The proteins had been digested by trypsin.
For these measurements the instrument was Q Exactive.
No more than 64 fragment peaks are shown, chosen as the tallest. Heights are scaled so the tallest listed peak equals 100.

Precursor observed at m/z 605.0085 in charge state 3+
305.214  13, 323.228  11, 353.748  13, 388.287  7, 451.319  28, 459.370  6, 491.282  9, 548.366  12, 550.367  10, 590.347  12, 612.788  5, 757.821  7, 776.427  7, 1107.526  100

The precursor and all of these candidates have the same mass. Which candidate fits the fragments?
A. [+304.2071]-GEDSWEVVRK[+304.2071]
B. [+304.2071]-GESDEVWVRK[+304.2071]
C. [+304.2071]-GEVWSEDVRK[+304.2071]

[+304.2071]-GEVWSEDVRK[+304.2071], choice C. Matches among the b and y ions: 4 for A, 4 for B and 6 for C.

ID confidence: firm, 99%
Assigned peaks: y1 451.319, y3(2+) 353.748, b2 491.282, b3 590.347, b4 776.427, b7 1107.526, intact tag 305.214